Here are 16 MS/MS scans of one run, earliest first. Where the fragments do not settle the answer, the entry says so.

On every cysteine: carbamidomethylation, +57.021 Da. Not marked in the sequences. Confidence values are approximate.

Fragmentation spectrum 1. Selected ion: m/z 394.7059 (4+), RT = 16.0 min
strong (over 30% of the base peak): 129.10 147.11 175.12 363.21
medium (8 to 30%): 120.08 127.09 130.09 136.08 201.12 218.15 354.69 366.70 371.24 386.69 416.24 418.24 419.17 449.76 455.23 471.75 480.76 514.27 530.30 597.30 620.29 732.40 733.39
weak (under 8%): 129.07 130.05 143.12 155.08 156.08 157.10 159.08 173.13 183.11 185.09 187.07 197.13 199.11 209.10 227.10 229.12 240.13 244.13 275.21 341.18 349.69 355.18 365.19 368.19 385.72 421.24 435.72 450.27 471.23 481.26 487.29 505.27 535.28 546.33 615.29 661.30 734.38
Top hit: VGGSSEVEVGEKKDR
Est. probability: 0.99
Elemental formula: C64H110N20O26
Calculated monoisotopic mass: 1574.7900 Da
Bonds covered: 8 of 14
Assignments: 175.12 y1; 418.24 y3; 546.33 y4; 732.40 y6; 366.70 y6 2+; 416.24 y7 2+; 480.76 y8 2+; 530.30 y9 2+; 157.10 b2; 471.75 y8-H2O 2+; 129.10 a2

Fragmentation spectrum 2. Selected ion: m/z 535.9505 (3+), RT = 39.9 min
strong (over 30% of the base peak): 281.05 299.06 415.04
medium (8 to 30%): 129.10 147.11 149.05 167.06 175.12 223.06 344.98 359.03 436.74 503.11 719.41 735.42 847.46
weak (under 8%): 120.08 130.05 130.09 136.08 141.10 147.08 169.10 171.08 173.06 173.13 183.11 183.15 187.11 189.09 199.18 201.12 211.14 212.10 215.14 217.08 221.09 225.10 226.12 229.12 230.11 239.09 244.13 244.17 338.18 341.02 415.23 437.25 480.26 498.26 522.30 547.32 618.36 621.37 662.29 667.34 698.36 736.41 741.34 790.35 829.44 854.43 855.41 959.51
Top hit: LPAGGVGDM[+15.9949]VM[+15.9949]ATVKK
Est. probability: 0.60
Assignments: 147.11 y1; 698.36 y14 2+; 498.26 y15 3+; 211.14 b2; 667.34 b8; 129.10 y1-H2O; 130.09 y1-NH3; 183.15 a2

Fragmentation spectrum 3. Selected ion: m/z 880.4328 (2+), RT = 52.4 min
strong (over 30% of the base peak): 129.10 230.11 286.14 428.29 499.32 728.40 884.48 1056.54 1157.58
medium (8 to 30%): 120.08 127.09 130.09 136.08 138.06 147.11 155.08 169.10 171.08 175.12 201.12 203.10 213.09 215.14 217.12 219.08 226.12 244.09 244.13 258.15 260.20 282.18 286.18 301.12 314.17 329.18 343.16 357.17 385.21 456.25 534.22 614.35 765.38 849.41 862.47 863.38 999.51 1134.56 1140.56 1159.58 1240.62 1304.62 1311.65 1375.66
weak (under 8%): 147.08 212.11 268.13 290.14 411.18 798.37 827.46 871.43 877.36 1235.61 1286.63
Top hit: GDIVAM[+15.9949]TGDGVNDAPALK
Est. probability: 0.99
Elemental formula: C73H122N20O28S
Calculated monoisotopic mass: 1758.8458 Da
Bonds covered: 14 of 17
Assignments: 147.11 y1; 260.20 y2; 428.29 y4; 499.32 y5; 614.35 y6; 728.40 y7; 827.46 y8; 884.48 y9; 999.51 y10; 1056.54 y11; 1157.58 y12; 1304.62 y13; 1375.66 y14; 286.14 b3; 385.21 b4; 456.25 b5; 129.10 y1-H2O; 130.09 y1-NH3; 1140.56 y12-NH3; 1240.62 y13-CH4SO; 1311.65 y14-CH4SO; 268.13 b3-H2O; 258.15 a3; 871.43 prec-H2O 2+; 169.10 internal-AP; 219.08 internal-AM[+15.9949]; 282.18 internal-PAL; 301.12 internal-NDA

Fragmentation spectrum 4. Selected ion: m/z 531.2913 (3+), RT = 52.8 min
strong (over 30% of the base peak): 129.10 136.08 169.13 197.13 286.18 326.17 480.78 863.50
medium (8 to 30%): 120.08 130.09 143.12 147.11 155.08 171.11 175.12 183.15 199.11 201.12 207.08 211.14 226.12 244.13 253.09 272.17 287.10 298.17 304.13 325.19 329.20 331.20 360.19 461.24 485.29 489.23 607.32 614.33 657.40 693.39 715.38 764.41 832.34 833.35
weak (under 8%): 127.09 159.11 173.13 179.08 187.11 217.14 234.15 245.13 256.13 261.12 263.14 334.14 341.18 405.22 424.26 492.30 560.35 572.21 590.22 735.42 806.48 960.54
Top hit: GLAHITGGGLTENVPR
Est. probability: 0.90
Elemental formula: C68H114N22O22
Calculated monoisotopic mass: 1590.8478 Da
Bonds covered: 8 of 15
Assignments: 175.12 y1; 272.17 y2; 485.29 y4; 614.33 y5; 715.38 y6; 171.11 b2; 492.30 b5; 764.41 b9; 143.12 a2
Another precursor seems to contribute: TPGLAQYAIK (2+), giving 147.11 y1; 199.11 b2; 256.13 b3; 693.39 y6; 806.48 y7; 863.50 y8

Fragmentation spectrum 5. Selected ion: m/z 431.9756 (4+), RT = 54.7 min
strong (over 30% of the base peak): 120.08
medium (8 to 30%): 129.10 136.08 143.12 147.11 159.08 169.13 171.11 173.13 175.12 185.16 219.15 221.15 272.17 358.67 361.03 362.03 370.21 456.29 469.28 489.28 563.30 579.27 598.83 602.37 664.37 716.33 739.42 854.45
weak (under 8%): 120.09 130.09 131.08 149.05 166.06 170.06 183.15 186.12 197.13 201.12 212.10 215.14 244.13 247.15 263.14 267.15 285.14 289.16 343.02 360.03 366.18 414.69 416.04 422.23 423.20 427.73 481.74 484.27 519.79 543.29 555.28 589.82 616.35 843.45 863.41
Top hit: SGKPVFFVFHGGSGSSK
Est. probability: 0.99
Elemental formula: C80H117N21O22
Calculated monoisotopic mass: 1723.8682 Da
Bonds covered: 8 of 16
Assignments: 147.11 y1; 579.27 y7; 716.33 y8; 358.67 y8 2+; 863.41 y9; 481.74 y10 2+; 555.28 y11 2+; 370.21 b4; 469.28 b5; 616.35 b6; 129.10 y1-H2O; 130.09 y1-NH3; 423.20 y9-H2O 2+; 120.08 immonium F

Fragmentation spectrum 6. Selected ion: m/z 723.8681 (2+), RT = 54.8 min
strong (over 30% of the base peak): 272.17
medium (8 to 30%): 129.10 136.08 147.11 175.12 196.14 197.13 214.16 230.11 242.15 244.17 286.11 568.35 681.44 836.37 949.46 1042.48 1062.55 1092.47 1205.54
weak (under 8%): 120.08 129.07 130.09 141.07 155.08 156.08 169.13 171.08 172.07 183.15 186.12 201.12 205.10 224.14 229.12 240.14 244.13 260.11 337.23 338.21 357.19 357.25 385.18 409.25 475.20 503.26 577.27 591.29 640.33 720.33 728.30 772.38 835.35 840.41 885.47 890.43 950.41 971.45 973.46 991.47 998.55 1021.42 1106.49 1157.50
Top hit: GNNVILADEM[+15.9949]GLGK
Est. probability: 0.90
Elemental formula: C60H103N17O22S
Calculated monoisotopic mass: 1445.7184 Da
Bonds covered: 6 of 13
Assignments: 147.11 y1; 836.37 y8; 949.46 y9; 1062.55 y10; 172.07 b2; 286.11 b3; 385.18 b4; 129.10 y1-H2O; 130.09 y1-NH3; 186.12 y2-H2O; 772.38 y8-CH4SO; 885.47 y9-CH4SO; 998.55 y10-CH4SO; 357.19 a4

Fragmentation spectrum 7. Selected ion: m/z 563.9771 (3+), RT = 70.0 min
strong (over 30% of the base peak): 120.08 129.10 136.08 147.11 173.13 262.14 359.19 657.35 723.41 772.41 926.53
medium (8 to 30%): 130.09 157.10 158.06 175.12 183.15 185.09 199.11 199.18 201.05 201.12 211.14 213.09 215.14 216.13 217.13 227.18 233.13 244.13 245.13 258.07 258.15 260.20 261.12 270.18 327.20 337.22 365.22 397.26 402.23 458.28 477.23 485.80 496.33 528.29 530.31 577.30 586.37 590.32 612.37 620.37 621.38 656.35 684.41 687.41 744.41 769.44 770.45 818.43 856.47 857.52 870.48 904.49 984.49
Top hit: KVAELAVQNFITNDK
Est. probability: 0.90
Elemental formula: C75H124N20O24
Calculated monoisotopic mass: 1688.9097 Da
Bonds covered: 5 of 14
Assignments: 147.11 y1; 262.14 y2; 477.23 y4; 590.32 y5; 612.37 b6; 772.41 b14 2+; 129.10 y1-H2O; 130.09 y1-NH3; 244.13 y2-H2O; 211.14 b2-NH3; 120.08 immonium F

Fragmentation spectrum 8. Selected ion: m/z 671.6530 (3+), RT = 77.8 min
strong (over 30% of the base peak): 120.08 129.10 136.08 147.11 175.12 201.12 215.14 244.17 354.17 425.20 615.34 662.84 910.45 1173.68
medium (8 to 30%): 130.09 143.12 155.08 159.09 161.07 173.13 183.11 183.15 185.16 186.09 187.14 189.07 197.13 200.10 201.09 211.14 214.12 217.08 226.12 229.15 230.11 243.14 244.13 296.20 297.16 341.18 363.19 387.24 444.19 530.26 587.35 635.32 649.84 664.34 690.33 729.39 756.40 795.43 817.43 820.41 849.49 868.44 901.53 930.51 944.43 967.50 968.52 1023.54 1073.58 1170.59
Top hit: GMANFLDYGSIDKAPEER
Est. probability: 0.90
Elemental formula: C87H133N23O30S
Calculated monoisotopic mass: 2011.9309 Da
Bonds covered: 6 of 17
Assignments: 175.12 y1; 530.26 y4; 729.39 y6; 690.33 y12 2+; 820.41 y14 2+; 189.07 b2; 161.07 a2; 120.08 immonium F; 136.08 immonium Y

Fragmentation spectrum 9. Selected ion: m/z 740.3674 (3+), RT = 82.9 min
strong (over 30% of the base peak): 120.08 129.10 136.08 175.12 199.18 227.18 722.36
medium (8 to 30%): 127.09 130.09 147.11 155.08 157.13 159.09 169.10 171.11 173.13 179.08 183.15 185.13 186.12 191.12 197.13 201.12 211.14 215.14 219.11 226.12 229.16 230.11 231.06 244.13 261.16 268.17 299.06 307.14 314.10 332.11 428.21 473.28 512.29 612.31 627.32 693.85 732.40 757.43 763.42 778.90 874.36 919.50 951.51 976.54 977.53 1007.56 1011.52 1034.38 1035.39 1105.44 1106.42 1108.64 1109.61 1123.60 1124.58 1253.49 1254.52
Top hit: DDTFALIGYGSQGHGQGLNLR
Est. probability: 0.90
Elemental formula: C96H147N29O32
Calculated monoisotopic mass: 2218.0767 Da
Bonds covered: 9 of 20
Assignments: 175.12 y1; 757.43 y7; 951.51 y9; 612.31 y12 2+; 693.85 y13 2+; 722.36 y14 2+; 778.90 y15 2+; 231.06 b2; 332.11 b3; 314.10 b3-H2O; 120.08 immonium F; 136.08 immonium Y

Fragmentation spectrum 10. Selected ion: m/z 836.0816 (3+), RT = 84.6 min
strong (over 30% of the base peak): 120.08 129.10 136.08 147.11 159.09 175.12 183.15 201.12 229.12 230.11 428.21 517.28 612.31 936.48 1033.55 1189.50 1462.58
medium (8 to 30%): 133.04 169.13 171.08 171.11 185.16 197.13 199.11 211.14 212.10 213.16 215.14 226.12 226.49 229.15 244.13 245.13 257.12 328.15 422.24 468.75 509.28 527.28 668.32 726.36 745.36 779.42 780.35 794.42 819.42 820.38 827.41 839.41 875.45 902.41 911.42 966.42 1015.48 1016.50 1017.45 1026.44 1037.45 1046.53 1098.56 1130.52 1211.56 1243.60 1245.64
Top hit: VEPEDHYFLLTEPPLNPPENR
Est. probability: 0.90
Elemental formula: C114H168N28O36
Calculated monoisotopic mass: 2505.2176 Da
Bonds covered: 9 of 20
Assignments: 175.12 y1; 612.31 y5; 726.36 y6; 936.48 y8; 468.75 y8 2+; 1033.55 y9; 517.28 y9 2+; 229.12 b2; 1017.45 b8; 1130.52 b9; 1243.60 b10; 1016.50 y9-NH3; 1245.64 y11-H2O; 201.12 a2; 328.15 internal-TEP; 422.24 internal-PPLN; 120.08 immonium F; 136.08 immonium Y

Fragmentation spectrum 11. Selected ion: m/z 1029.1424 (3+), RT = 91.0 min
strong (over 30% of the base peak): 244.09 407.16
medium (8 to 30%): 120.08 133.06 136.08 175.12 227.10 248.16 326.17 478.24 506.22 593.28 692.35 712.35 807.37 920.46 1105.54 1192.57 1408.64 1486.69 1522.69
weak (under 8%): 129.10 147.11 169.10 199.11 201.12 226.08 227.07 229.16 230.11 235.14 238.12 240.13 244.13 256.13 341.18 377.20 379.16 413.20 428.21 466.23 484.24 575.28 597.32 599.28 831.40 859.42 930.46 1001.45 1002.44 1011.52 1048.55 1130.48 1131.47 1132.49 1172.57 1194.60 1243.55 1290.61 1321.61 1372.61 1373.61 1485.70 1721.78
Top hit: DQYVPEVSALDFAQNSESGQLDVDTETK
Est. probability: 0.99
Elemental formula: C131H201N33O53
Calculated monoisotopic mass: 3084.4047 Da
Bonds covered: 18 of 27
Assignments: 147.11 y1; 248.16 y2; 377.20 y3; 593.28 y5; 692.35 y6; 807.37 y7; 920.46 y8; 1105.54 y10; 1192.57 y11; 1321.61 y12; 1408.64 y13; 1522.69 y14; 1721.78 y16; 1290.61 y24 2+; 1485.70 y27 2+; 244.09 b2; 407.16 b3; 831.40 b7; 129.10 y1-H2O; 226.08 b2-H2O; 227.07 b2-NH3; 379.16 a3; 199.11 internal-PE-CO; 227.10 internal-PE; 326.17 internal-VPE; 413.20 internal-PEVS; 484.24 internal-PEVSA; 597.32 internal-PEVSAL; 120.08 immonium F; 136.08 immonium Y

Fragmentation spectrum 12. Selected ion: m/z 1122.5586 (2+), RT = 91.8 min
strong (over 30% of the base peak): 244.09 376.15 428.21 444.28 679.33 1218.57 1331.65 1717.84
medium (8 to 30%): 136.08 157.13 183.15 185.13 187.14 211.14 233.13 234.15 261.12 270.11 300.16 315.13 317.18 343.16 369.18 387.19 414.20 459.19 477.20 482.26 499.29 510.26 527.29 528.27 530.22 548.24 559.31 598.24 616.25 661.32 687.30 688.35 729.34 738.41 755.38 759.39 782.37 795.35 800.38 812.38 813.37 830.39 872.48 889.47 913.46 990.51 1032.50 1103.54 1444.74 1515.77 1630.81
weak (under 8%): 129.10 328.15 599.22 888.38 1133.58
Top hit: IADQVSDAILDACLAEDPLSK
Est. probability: 0.99
Elemental formula: C95H158N24O36S
Calculated monoisotopic mass: 2243.0991 Da
Bonds covered: 17 of 20
Assignments: 234.15 y2; 444.28 y4; 559.31 y5; 688.35 y6; 759.39 y7; 872.48 y8; 1032.50 y9; 1103.54 y10; 1218.57 y11; 1331.65 y12; 1444.74 y13; 1515.77 y14; 1630.81 y15; 1717.84 y16; 185.13 b2; 300.16 b3; 428.21 b4; 527.29 b5; 729.34 b7; 800.38 b8; 913.46 b9; 129.10 y1-H2O; 510.26 b5-NH3; 782.37 b8-H2O; 157.13 a2; 499.29 a5; 183.15 internal-PL-CO; 211.14 internal-PL; 244.09 internal-DQ; 315.13 internal-ADQ; 343.16 internal-DQV; 387.19 internal-SDAI; 414.20 internal-ADQV

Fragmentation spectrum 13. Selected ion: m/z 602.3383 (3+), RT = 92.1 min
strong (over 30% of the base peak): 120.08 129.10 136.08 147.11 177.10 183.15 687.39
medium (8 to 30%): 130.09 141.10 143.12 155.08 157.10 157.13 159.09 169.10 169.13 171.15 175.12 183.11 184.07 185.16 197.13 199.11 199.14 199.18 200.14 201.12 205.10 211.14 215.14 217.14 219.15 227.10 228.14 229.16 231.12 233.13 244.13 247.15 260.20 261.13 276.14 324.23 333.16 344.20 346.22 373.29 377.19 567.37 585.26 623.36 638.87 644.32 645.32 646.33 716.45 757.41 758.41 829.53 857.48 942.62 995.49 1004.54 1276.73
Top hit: GFQVPPAELEGILLGHK
Est. probability: 0.90
Elemental formula: C84H133N21O23
Calculated monoisotopic mass: 1803.9883 Da
Bonds covered: 6 of 16
Assignments: 147.11 y1; 567.37 y5; 1276.73 y12; 638.87 y12 2+; 687.39 y13 2+; 205.10 b2; 333.16 b3; 129.10 y1-H2O; 130.09 y1-NH3; 177.10 a2; 120.08 immonium F

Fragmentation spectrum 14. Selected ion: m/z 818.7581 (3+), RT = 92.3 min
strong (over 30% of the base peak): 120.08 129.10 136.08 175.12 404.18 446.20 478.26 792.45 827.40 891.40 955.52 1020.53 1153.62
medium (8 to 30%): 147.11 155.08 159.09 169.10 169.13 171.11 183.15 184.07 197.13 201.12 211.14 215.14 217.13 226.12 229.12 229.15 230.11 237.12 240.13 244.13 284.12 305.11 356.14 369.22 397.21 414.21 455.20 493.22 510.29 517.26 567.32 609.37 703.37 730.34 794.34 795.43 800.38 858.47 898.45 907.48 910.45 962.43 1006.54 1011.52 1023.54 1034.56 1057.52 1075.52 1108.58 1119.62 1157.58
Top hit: IDPALVEDVAVGTVLAPGGGATEM[+15.9949]R
Est. probability: 0.90
Elemental formula: C105H176N28O37S
Calculated monoisotopic mass: 2453.2472 Da
Bonds covered: 10 of 24
Assignments: 175.12 y1; 794.34 y8; 891.40 y9; 446.20 y9 2+; 962.43 y10; 1075.52 y11; 229.12 b2; 397.21 b4; 510.29 b5; 609.37 b6; 1023.54 b10; 827.40 y9-CH4SO; 414.21 y9-CH4SO 2+; 1011.52 y11-CH4SO; 1057.52 y11-H2O; 1020.53 y21-H2O 2+; 201.12 a2; 369.22 a4; 226.12 internal-APG; 230.11 internal-GAT; 284.12 internal-DPA

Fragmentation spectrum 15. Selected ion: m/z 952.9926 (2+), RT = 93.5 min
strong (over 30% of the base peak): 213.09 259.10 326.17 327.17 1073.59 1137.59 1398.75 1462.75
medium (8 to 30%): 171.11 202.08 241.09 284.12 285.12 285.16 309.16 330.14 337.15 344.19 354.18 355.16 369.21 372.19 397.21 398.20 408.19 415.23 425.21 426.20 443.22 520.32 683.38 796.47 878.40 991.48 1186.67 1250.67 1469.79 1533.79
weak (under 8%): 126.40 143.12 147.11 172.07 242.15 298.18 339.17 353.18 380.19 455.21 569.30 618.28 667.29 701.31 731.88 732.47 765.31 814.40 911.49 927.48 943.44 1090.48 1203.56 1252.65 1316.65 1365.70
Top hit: SNGLAPDIPEDLYM[+15.9949]LIK
Est. probability: 0.99
Elemental formula: C85H137N19O28S
Calculated monoisotopic mass: 1903.9601 Da
Bonds covered: 12 of 16
Assignments: 147.11 y1; 520.32 y4; 683.38 y5; 796.47 y6; 911.49 y7; 1137.59 y9; 569.30 y9 2+; 1250.67 y10; 1365.70 y11; 1462.75 y12; 731.88 y12 2+; 1533.79 y13; 202.08 b2; 259.10 b3; 372.19 b4; 443.22 b5; 732.47 y6-CH4SO; 1073.59 y9-CH4SO; 1186.67 y10-CH4SO; 1398.75 y12-CH4SO; 1469.79 y13-CH4SO; 241.09 b3-H2O; 354.18 b4-H2O; 355.16 b4-NH3; 425.21 b5-H2O; 426.20 b5-NH3; 344.19 a4; 415.23 a5; 143.12 internal-GL-CO; 171.11 internal-GL; 172.07 internal-NG; 213.09 internal-PD; 242.15 internal-GLA; 284.12 internal-APD; 285.16 internal-NGL; 455.21 internal-DIPE; 618.28 internal-PEDLY; 667.29 internal-PDIPED

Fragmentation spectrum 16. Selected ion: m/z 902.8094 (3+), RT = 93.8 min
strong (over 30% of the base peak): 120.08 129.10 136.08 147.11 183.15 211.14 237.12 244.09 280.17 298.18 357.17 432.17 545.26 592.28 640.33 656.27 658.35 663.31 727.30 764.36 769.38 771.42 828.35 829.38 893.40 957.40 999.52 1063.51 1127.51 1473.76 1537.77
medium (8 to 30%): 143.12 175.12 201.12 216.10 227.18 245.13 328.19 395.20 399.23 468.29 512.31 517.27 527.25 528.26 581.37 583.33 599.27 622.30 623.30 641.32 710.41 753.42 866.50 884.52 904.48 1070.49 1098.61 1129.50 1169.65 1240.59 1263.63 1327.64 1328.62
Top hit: STNEILLLDVAPLSLGIETAGGM[+15.9949]M[+15.9949]TK
Est. probability: 0.90
Elemental formula: C116H200N28O41S2
Calculated monoisotopic mass: 2705.3867 Da
Bonds covered: 18 of 25
Assignments: 147.11 y1; 395.20 y3; 656.27 y6; 727.30 y7; 828.35 y8; 957.40 y9; 1070.49 y10; 1127.51 y11; 1240.59 y12; 1327.64 y13; 1537.77 y15; 769.38 y15 2+; 432.17 b4; 545.26 b5; 658.35 b6; 771.42 b7; 884.52 b8; 999.52 b9; 1098.61 b10; 1169.65 b11; 129.10 y1-H2O; 592.28 y6-CH4SO; 663.31 y7-CH4SO; 764.36 y8-CH4SO; 893.40 y9-CH4SO; 1063.51 y11-CH4SO; 1263.63 y13-CH4SO; 1473.76 y15-CH4SO; 527.25 b5-H2O; 640.33 b6-H2O; 641.32 b6-NH3; 753.42 b7-H2O; 866.50 b8-H2O; 183.15 internal-PL-CO; 201.12 internal-LS; 211.14 internal-PL; 216.10 internal-TN; 227.18 internal-IL; 244.09 internal-NE; 280.17 internal-PLS-H2O; 298.18 internal-PLS; 328.19 internal-LDV; 357.17 internal-NEI; 399.23 internal-LDVA

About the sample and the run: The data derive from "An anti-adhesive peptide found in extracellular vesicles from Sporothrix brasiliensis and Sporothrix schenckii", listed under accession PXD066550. Biological source: Sporothrix sp. The protease here was trypsin. Peptides were fragmented with HCD and the spectra were recorded on Orbitrap Exploris 480.